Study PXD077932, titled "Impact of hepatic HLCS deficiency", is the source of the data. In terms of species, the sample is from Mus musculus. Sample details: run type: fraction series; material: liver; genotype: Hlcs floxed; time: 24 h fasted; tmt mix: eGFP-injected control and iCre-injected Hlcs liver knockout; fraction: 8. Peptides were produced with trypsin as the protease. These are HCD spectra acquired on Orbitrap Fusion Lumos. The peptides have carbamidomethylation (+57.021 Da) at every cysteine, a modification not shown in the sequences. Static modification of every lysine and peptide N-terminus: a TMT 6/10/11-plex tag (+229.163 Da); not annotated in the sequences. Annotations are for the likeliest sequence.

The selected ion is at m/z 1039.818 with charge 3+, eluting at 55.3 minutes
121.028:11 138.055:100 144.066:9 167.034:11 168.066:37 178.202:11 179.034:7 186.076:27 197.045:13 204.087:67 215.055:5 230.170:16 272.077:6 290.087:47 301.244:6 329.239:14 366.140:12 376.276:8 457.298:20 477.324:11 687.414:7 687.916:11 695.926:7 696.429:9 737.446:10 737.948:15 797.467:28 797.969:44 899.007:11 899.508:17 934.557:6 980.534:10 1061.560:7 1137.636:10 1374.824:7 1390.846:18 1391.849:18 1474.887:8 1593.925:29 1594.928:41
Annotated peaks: 138.055 is HexNAc fragment oxonium, 144.066 is HexNAc fragment oxonium, 168.066 is HexNAc-2H2O oxonium, 186.076 is HexNAc-H2O oxonium, 204.087 is HexNAc oxonium, 230.170 is whole tag, 290.087 is NeuGc-H2O oxonium, 301.244 is a1, 329.239 is b1, 366.140 is HexHexNAc oxonium, 376.276 is y1, 457.298 is b2, 477.324 is y2, 695.926 is Y0(2+), 696.429 is Y0(2+)+i, 797.467 is Y1(2+), 797.969 is Y1(2+)+i, 899.007 is Y2(2+), 899.508 is Y2(2+)+i, 934.557 is y6, 1390.846 is Y0, 1391.849 is Y0+i, 1593.925 is Y1, 1594.928 is Y1+i
Best hit: VQPFN[Glycan:HexNAc3Hex5NeuGc1]VTK (90%)
Modified residues: an N-glycan of composition HexNAc3Hex5NeuGc1 on N5 | Theoretical neutral mass: 3116.4312 Da | Explained intensity: 80% | Bonds covered: 4 of 7 | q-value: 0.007 | Source protein: Lysosome-associated membrane glycoprotein 2 (Lamp2, P17047) | Residues: 357-364 | Organism: Mus musculus | Observed mass: 3116.432 Da | Order not shown by the fragments: P3-V6